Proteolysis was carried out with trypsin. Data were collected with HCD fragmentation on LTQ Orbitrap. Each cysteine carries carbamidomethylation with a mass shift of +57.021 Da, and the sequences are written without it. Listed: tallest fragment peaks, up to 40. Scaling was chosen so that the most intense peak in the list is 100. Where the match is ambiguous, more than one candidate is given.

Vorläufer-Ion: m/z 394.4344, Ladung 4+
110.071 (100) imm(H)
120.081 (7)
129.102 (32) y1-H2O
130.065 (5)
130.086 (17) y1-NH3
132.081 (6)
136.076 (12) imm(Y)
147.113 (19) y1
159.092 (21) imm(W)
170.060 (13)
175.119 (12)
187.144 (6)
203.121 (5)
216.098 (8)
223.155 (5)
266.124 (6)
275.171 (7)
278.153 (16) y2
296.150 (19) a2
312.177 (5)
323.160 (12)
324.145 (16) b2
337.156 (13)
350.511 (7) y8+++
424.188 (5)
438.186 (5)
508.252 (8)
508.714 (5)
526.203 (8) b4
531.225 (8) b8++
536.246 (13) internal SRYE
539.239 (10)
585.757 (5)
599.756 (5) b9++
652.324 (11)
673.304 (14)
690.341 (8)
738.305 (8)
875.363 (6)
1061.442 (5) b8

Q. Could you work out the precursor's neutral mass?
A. Neutral mass: 1573.708 Da; formula: (m/z − 1.00728) × 4.

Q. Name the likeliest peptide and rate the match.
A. HWSDSRYEHVMK 99%

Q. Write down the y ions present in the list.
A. y1, y2 and y8.

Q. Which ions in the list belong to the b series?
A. b2, b4, b8 and b9.

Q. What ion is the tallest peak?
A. It is imm(H) at m/z 110.071: the immonium ion of histidine.